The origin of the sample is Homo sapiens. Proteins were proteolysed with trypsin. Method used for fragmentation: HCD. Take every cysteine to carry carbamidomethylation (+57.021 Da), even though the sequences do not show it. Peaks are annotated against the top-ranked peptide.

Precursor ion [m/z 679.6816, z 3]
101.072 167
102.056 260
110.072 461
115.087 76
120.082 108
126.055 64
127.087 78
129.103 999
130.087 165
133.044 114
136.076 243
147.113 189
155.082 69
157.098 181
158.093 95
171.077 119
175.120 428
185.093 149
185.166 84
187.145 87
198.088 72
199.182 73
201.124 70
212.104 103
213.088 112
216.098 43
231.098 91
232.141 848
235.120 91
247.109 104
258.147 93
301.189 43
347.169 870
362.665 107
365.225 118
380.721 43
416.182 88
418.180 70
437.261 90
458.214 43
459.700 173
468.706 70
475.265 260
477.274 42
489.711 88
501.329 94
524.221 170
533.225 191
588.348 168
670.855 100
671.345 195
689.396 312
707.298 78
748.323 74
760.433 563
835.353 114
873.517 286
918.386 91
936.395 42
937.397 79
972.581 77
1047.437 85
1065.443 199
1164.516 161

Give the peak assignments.
101.072 (Imm-Q), 102.056 (Imm-E), 110.072 (Imm-H), 127.087 (int PG-CO), 133.044 (Imm-C(cam)), 155.082 (int PG), 157.098 (a2), 158.093 (y1-NH3), 175.120 (y1), 185.093 (b2), 213.088 (int TE-H2O), 231.098 (int TE), 232.141 (y2), 235.120 (int PH), 347.169 (y3), 380.721 (y7 2+), 418.180 (b8 2+), 437.261 (y8 2+), 458.214 (b5-H2O), 459.700 (b9-H2O 2+), 468.706 (b9 2+), 475.265 (y4), 524.221 (b10-H2O 2+), 533.225 (b10 2+), 588.348 (y5), 689.396 (y6), 707.298 (b7), 760.433 (y7), 835.353 (b8), 873.517 (y8), 918.386 (b9-H2O), 936.395 (b9), 972.581 (y9), 1047.437 (b10-H2O), 1065.443 (b10), 1164.516 (b11)

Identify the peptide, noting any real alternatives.
1) SPGPHCAQTEVIATLKN(deam)GR | near certain

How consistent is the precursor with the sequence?
The calculated m/z comes out at 679.6776, for an error of +5.9 ppm.

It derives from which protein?
Growth-regulated alpha protein (CXCL1, P09341), residues 64 to 82.

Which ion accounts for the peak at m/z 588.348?
The annotation at m/z 588.348 is y5, which stands for the last 5 residues (LKNGR), charge 1+.

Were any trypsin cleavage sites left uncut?
The number of missed sites is 1: after K16.